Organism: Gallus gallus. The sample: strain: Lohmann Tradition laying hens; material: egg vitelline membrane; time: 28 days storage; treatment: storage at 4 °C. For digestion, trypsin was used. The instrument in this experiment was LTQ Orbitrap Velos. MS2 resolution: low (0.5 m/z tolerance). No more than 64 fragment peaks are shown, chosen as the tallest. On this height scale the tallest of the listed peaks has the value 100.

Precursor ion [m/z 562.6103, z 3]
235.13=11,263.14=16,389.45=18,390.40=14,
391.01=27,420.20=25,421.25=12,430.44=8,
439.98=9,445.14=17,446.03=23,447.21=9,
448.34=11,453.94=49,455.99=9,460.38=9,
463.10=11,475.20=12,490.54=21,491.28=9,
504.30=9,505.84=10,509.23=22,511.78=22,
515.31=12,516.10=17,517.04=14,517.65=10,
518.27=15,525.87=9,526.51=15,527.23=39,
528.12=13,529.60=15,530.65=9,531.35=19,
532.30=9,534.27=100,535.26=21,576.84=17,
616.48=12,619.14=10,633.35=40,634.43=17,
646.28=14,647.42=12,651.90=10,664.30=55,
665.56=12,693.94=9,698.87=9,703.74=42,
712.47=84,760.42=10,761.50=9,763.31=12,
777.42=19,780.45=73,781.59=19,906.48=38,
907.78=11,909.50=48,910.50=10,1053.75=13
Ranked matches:
- YVASNELEFVNSWK	0.99
Calculated monoisotopic mass: 1684.8097 Da | Error: -0.4 ppm | Backbone bonds with an ion: 7 of 13 | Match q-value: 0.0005 | Precursor neutral mass: 1684.809 Da
Ion assignments: a2 at 235.13; b2 at 263.14; b7^2 at 389.45; y3 at 420.20; b8^2 at 453.94; y8^2 at 511.78; b5-NH3 or b9-H2O^2 at 518.27; b9^2 at 527.23; y4 at 534.27; y5 at 633.35; y5 M+1 at 634.43; b6-H2O at 646.28; b6 at 664.30; y12^2 at 712.47; b7 at 777.42; y6 at 780.45; y6 M+1 at 781.59; b8 at 906.48; y7 at 909.50; y7 M+1 at 910.50